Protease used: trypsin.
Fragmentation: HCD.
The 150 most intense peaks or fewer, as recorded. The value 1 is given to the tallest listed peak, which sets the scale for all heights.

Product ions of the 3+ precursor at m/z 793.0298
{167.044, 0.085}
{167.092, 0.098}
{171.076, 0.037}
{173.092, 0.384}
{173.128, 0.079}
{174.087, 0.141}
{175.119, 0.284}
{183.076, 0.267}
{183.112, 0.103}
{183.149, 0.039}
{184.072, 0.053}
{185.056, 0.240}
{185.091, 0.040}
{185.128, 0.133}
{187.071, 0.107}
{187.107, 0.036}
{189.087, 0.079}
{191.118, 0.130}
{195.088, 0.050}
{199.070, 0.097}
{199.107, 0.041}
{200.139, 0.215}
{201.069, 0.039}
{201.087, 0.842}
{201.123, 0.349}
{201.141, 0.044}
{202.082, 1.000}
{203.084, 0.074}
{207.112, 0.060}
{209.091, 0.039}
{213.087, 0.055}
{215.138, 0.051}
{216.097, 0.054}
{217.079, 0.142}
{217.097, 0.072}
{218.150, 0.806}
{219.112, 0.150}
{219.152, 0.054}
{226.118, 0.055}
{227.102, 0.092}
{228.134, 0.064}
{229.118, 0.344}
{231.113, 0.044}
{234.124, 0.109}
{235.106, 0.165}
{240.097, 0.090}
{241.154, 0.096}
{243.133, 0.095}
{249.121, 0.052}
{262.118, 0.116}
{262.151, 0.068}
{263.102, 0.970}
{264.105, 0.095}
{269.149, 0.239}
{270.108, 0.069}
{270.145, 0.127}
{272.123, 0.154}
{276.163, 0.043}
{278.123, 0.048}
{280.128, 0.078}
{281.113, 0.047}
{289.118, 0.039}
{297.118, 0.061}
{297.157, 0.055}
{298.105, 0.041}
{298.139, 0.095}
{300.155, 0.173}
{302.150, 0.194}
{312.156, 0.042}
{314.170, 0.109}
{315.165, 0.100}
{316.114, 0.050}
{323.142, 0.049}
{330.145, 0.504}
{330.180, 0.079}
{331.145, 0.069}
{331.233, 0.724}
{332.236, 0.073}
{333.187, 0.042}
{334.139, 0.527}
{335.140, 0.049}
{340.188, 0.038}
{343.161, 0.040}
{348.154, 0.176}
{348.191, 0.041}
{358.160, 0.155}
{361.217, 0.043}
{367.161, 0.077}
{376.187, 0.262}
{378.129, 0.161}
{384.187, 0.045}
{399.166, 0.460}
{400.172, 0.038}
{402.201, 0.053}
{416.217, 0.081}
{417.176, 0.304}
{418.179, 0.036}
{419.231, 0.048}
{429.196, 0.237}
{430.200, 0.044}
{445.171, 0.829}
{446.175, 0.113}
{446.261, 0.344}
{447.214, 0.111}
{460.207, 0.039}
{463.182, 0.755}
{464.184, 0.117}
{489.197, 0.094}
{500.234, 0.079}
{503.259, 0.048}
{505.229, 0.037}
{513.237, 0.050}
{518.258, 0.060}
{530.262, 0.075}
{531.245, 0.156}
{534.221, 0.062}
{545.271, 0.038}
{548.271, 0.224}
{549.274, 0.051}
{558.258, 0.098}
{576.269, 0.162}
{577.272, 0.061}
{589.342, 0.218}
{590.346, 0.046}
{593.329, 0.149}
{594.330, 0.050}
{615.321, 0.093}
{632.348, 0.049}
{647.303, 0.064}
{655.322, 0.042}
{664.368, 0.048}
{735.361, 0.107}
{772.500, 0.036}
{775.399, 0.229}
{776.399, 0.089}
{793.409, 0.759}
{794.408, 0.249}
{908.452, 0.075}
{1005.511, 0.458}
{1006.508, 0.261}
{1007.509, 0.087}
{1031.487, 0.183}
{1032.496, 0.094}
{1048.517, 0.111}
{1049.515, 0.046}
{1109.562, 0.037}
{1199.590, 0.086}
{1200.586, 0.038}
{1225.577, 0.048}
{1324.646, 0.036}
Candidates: no confident match